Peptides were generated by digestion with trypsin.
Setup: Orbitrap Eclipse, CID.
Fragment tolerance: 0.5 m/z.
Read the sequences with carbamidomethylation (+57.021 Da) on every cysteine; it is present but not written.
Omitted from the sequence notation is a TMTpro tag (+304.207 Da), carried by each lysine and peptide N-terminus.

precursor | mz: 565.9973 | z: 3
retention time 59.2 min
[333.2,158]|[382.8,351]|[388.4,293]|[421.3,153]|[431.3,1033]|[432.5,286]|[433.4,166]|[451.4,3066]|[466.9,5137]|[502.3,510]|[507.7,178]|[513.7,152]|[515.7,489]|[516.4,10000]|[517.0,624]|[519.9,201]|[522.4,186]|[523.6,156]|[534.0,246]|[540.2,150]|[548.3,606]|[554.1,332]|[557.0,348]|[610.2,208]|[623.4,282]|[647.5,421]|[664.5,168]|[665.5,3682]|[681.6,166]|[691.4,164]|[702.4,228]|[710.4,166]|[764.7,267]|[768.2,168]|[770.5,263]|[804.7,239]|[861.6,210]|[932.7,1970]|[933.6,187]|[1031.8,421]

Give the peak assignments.
- 451.4: y(1)
- 665.5: y(3)
- 764.7: y(4)
- 382.8: y(4)++
- 804.7: b(4)
- 861.6: b(5)
- 431.3: b(5)++
- 932.7: b(6)
- 466.9: b(6)++
- 1031.8: b(7)
- 516.4: b(7)++
- 647.5: y(3)-H2O
- 557.0: b(8)-H2O++
- 933.6: b(6) iso1

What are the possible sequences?
1. QEELGAVVDK: 99%